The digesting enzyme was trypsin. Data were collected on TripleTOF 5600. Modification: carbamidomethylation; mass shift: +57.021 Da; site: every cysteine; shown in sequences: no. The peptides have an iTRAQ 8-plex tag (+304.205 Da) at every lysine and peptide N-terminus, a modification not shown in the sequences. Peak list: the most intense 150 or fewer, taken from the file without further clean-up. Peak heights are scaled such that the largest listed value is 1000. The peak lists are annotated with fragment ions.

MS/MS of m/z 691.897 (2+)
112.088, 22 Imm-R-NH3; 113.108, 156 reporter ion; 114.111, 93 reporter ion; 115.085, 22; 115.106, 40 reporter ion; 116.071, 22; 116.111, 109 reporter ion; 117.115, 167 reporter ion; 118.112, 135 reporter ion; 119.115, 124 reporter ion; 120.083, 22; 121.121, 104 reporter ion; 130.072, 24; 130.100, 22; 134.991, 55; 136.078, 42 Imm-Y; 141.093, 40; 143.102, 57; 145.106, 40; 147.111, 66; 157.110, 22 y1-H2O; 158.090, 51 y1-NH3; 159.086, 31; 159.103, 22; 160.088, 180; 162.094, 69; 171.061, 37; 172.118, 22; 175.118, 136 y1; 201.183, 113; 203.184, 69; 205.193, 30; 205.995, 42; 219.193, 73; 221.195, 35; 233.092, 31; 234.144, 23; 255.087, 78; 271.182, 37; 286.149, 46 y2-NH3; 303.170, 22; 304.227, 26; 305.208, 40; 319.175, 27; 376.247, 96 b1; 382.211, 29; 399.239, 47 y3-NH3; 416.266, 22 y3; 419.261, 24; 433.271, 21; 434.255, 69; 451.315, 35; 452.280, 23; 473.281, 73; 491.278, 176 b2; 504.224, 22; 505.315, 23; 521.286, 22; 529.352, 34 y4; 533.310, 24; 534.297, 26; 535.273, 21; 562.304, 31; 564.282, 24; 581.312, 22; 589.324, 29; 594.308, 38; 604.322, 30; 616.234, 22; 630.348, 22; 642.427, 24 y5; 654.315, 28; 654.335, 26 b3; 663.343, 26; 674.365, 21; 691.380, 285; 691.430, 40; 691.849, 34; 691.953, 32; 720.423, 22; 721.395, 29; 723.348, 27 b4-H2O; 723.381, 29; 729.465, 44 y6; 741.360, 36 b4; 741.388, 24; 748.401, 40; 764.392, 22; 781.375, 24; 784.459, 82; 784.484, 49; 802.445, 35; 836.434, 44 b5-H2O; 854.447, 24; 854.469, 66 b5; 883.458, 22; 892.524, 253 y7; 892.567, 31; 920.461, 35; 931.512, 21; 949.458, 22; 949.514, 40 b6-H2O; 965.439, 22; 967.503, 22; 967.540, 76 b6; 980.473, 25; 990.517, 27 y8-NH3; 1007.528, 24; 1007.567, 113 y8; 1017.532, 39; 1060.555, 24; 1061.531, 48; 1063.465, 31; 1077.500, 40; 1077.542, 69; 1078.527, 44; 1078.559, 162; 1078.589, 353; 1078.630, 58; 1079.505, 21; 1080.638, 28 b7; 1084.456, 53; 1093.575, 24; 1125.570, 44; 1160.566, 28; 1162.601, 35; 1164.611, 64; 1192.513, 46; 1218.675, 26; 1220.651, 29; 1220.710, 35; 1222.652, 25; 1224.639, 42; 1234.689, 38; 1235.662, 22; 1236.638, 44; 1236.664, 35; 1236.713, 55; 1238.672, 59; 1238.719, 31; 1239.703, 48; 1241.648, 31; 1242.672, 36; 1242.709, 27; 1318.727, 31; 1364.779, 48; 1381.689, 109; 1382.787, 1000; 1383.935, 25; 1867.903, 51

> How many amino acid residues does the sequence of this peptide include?
Its length is 9 residues.

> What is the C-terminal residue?
Arginine, R.

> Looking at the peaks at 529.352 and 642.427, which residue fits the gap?
The two peaks differ by 113.075; this matches leucine or isoleucine (L/I), residue mass 113.084.

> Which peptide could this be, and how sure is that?
ADYSLILQR (prob. 99%)